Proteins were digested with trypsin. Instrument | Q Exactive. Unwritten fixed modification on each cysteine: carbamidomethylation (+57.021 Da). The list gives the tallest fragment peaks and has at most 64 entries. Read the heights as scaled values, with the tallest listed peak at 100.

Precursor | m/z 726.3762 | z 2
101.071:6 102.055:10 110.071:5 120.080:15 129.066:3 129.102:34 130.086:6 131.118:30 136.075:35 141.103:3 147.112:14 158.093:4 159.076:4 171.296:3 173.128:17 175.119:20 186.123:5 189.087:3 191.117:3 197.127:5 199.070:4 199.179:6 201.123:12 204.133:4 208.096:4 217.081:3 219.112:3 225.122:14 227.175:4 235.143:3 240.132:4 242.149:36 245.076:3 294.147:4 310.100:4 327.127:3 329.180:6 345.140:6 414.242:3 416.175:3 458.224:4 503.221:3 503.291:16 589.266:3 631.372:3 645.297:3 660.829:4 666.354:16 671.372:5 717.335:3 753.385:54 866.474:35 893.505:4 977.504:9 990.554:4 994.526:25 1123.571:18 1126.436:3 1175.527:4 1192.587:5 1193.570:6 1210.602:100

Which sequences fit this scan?
LQSEQLSYSQIR
Confidence: secure, 99%
Other possibilities: -

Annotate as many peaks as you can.
y1 +R at 175.119, y4 +SQI at 503.291, y5 +Y at 666.354, y6 +S at 753.385, y7 +L at 866.474, y8 +Q at 994.526, y9 +E at 1123.571, y10 +S at 1210.602, b2 +LQ at 242.149, b3 +S at 329.180, b4 +E at 458.224, y1-NH3 at 158.093, y8-NH3 at 977.504, y10-H2O at 1192.587, y10-NH3 at 1193.570, y11-H2O^2 at 660.829, b2-NH3 at 225.122, LS-CO internal at 173.128, SE-CO internal at 189.087, SE-H2O internal at 199.070, LS internal at 201.123, SE internal at 217.081, QSE-H2O internal at 327.127, QSE internal at 345.140, immonium Q at 101.071, immonium E at 102.055, immonium Y at 136.075

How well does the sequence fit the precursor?
Compared with the calculated m/z (726.3781), the error amounts to -2.6 ppm.